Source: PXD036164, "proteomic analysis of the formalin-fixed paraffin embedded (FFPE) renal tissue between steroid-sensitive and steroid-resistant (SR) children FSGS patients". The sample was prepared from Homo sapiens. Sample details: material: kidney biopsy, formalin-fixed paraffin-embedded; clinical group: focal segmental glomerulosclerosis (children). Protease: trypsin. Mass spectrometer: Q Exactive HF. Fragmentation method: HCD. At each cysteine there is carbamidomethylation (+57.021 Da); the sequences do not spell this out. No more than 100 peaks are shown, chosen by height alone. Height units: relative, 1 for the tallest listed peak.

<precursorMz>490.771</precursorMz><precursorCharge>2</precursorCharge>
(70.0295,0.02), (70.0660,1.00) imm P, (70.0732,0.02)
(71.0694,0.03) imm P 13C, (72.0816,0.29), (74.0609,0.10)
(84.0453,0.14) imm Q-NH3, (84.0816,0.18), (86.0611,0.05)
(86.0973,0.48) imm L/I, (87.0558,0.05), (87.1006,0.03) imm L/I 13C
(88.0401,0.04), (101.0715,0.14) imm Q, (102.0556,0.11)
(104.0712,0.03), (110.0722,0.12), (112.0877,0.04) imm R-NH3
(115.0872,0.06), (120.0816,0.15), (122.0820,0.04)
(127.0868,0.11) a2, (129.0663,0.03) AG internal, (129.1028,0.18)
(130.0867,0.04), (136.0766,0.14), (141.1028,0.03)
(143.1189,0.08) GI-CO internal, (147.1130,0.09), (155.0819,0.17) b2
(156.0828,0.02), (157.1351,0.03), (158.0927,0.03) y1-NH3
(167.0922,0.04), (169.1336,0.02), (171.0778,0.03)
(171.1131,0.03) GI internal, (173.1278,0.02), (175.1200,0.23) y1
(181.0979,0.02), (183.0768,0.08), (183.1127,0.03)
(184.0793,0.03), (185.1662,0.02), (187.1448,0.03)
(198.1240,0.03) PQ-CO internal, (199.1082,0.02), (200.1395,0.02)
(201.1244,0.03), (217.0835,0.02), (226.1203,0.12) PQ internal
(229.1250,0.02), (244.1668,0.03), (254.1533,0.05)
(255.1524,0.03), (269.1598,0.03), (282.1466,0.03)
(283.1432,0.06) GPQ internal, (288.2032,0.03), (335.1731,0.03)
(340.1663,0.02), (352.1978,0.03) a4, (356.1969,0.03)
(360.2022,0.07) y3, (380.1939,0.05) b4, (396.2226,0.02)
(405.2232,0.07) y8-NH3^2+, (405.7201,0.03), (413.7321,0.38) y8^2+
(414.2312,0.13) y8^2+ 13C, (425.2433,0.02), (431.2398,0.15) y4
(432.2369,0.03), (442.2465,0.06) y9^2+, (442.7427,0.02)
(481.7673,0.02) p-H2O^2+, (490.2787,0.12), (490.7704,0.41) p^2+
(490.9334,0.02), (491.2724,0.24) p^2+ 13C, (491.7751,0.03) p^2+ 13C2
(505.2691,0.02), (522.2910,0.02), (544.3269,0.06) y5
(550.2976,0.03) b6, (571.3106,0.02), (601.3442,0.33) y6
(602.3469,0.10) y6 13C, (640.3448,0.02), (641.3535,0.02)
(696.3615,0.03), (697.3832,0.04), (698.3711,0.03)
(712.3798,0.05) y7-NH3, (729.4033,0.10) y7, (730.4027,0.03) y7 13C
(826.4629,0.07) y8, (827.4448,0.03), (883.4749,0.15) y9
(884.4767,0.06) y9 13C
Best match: PGPQGIAGQR
Posterior probability: 70%
Alternative assignments: PGPQGLAGQR (25%)
Measured neutral mass: 979.527 Da